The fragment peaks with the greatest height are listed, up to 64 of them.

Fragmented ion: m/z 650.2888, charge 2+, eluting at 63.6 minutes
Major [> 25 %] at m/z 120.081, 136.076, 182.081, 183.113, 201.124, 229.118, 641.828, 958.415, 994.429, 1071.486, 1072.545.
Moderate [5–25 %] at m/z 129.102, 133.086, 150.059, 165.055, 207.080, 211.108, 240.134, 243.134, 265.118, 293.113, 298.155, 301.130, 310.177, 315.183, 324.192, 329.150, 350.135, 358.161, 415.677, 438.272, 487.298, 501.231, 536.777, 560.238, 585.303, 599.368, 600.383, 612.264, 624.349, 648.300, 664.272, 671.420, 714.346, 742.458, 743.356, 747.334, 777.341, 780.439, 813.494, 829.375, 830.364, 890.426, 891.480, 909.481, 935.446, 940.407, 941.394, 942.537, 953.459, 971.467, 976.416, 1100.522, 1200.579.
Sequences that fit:
1) YHDFTTTQVGM | 90%
PTMs: none
Mass error: +2.2 ppm
Bonds covered: 5 of 10
Protein match: Amino acid transporter heavy chain SLC3A1 (SLC3A1, Q07837)
Location: 347-357
Organism: Homo sapiens
Annotation:
b8 994.429
Imm-Y 136.076
Imm-F 120.081
b8-H2O 976.416
y2 207.080
y1 150.059
b2 301.130
b5 664.272
y10-NH3++ 560.238
Probably mixed in: EVIEDEKQFY [z=2] - y1 182.081, b2 229.118, y2 329.150, y4 585.303, y5 714.346, y6 829.375, y7 958.415, b8 971.467

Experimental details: Sample species: Homo sapiens. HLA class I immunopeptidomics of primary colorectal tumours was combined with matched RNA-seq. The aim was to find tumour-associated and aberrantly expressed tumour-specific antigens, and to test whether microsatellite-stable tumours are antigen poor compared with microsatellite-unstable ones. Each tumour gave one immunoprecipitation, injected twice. Sample conditions: material: primary tumor tissue (colon); clinical group: colorectal adenocarcinoma; extract: HLA class I peptides (W6/32 immunoprecipitation). No protease was added before measurement. The data come from Orbitrap Ascend.